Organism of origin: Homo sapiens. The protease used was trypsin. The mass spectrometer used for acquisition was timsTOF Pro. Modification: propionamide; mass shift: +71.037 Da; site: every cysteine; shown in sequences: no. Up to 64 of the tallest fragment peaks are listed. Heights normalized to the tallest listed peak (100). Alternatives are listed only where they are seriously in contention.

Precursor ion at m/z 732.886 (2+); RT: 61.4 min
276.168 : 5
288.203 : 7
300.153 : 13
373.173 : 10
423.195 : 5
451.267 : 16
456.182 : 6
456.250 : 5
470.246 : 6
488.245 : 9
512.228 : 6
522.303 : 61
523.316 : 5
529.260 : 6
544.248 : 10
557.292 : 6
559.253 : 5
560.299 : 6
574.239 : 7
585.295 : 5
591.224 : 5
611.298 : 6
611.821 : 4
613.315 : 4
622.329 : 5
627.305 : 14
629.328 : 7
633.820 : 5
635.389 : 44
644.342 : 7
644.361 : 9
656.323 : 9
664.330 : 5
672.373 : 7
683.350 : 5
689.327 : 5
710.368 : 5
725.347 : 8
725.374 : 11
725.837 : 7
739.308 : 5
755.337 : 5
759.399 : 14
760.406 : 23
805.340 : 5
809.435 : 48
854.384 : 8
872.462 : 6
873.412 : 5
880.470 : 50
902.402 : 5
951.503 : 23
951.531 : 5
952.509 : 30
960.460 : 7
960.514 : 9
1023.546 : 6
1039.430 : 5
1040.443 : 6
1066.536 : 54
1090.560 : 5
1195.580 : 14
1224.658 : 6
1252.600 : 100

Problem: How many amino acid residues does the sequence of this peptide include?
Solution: 13 residues in total.

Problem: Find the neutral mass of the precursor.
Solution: Multiplying (m/z − 1.00728) by 2 gives a neutral mass of 1463.757 Da.

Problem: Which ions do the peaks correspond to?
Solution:
ion	m/z
y2 +IR	288.203
y3 +Y	451.267
y4 +A	522.303
y5 +I	635.389
y6 +C	809.435
y7 +A	880.470
y8 +A	951.503
y9 +D	1066.536
y10 +E	1195.580
y11 +G	1252.600
y12^2+ +I	683.350
b7	656.323
int IGE	300.153

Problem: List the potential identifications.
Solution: VIGEDAACIAYIR
Confidence in the match: 99%

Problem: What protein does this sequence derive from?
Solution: Calcium/calmodulin-dependent protein kinase type II subunit beta (CAMK2B, Q13554), residues 609 to 621 (shared; other genes: 1).

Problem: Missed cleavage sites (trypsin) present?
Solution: No site was missed.